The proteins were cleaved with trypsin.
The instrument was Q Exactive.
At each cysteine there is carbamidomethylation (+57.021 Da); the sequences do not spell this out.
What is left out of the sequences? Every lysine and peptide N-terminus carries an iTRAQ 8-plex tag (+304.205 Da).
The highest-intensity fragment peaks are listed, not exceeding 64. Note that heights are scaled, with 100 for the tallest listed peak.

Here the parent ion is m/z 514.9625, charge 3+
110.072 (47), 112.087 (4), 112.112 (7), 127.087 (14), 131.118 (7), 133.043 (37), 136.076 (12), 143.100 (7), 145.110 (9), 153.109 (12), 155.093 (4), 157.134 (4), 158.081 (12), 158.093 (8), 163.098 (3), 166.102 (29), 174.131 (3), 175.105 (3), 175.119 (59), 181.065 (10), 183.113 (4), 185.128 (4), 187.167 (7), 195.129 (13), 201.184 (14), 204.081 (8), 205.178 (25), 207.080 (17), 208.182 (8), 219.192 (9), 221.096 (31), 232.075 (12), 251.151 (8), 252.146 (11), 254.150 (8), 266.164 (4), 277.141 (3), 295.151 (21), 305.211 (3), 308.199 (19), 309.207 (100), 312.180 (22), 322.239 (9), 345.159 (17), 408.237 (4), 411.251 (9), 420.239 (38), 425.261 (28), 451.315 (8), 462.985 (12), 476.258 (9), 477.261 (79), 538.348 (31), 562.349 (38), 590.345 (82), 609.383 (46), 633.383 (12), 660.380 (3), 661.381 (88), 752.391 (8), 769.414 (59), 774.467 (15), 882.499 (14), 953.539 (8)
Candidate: DGLALCALIHR (almost certain, 99%)
Mods: only the fixed ones
Formula: C60[13C]7H115N20[15N]O18S
Explained intensity: 63%
Bonds covered: 10 of 10
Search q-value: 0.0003
Annotation: 661.381 [b4] | 590.345 [b3] | 477.261 [b2] | 769.414 [y6] | 175.119 [y1] | 110.072 [imm H] | 609.383 [y5] | 562.349 [a3] | 420.239 [b1] | 133.043 [imm C(cam)] | 538.348 [y4] | 425.261 [y3] | 312.180 [y2] | 295.151 [y2-NH3] | 345.159 [ALC internal] | 774.467 [b5] | 882.499 [y7] | 232.075 [CA internal] | 251.151 [IH internal] | 953.539 [y8] | 204.081 [CA-CO internal] | 158.093 [y1-NH3] | 752.391 [y6-NH3] | 157.134 [LA-CO internal] | 408.237 [y3-NH3] | 112.087 [imm R-NH3] | 185.128 [LA internal] | 305.211 [tag ion]